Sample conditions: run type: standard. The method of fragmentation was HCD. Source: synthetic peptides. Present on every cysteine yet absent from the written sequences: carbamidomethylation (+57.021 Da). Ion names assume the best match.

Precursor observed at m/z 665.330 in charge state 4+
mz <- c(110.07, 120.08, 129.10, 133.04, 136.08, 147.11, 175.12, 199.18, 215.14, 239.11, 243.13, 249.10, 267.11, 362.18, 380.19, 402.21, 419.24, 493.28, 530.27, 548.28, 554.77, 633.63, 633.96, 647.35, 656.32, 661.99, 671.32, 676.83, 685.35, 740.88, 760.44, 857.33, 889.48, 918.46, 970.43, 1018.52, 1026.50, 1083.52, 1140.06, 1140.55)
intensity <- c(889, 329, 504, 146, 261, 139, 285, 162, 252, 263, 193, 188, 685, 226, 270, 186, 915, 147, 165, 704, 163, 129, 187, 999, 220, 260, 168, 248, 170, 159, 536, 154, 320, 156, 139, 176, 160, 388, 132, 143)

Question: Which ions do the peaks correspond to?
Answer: 175.12 -> y1 +R, 419.24 -> y3 +PF, 548.28 -> y4 +E, 647.35 -> y5 +V, 760.44 -> y6 +L, 889.48 -> y7 +E, 1018.52 -> y8 +E, 918.46 -> y14(2+), 1026.50 -> y16(2+) +SE, 1083.52 -> y17(2+) +N, 1140.06 -> y18(2+) +I, 267.11 -> b2 +HE, 380.19 -> b3 +I, 493.28 -> b4 +I, 554.77 -> b9(2+), 676.83 -> b11(2+) +PF, 740.88 -> b12(2+) +K, 633.63 -> b15(3+) +CEE, 671.32 -> b16(3+) +L, 402.21 -> y3-17, 530.27 -> y4-18, 249.10 -> b2-18, 362.18 -> b3-18, 239.11 -> a2, 215.14 -> EI-28 internal, 243.13 -> EI internal, 110.07 -> imm H, 120.08 -> imm F, 133.04 -> imm C(cam), 633.96 -> b15(3+) M+1

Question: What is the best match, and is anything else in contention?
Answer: HEIINSEERPFKCEELVEPFR
Confidence: high, 99%

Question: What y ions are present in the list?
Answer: y1, y3, y4, y5, y6, y7, y8, y14, y16, y17 and y18.